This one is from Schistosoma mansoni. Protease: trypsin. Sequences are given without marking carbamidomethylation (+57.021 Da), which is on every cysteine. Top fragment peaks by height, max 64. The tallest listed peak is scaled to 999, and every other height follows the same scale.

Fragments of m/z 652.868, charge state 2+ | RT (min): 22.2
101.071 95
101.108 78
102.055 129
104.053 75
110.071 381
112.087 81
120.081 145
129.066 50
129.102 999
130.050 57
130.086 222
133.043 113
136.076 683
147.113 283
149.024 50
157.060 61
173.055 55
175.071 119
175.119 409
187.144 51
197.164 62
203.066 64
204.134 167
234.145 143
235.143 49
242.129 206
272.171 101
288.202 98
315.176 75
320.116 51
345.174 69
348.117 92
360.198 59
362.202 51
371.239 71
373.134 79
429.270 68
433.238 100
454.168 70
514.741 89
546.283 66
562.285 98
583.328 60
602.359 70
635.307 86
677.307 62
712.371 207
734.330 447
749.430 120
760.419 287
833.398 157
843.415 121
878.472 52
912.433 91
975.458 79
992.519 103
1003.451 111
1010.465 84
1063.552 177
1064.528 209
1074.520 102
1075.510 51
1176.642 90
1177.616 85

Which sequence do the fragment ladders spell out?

The precursor m/z of 652.868 at charge 2+ translates to a neutral mass of 1303.721 Da.

Starting from water plus a proton (19.018), the y series reads from the C-terminus:
y1 175.119: +156.101 = R
y2 272.171: +97.052 = P
y? 602.359: +330.188 = an unread stretch
y? 749.430: +147.071 = F
y? 878.472: +129.042 = E
y? 992.519: +114.047 = N
y? 1063.552: +71.033 = A
y? 1176.642: +113.090 = L/I
Subtract the last y ion from the whole peptide (MH+): 128.09 = K

These singly charged ions give only part of the sequence: KLANEF[330.188]PR. I and L are not distinguished.

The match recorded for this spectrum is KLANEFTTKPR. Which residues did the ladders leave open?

- TTK: calculated 330.190, observed 330.188
The whole peptide comes to 1303.725 Da, against 1303.721 measured.

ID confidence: firm, 99%
Annotated peaks: 101.108 is a1, 102.055 is imm. E, 112.087 is imm. R-NH3, 120.081 is imm. F, 175.119 is y1, 272.171 is y2, 602.359 is y5, 749.430 is y6, 878.472 is y7, 992.519 is y8, 1063.552 is y9, 1176.642 is y10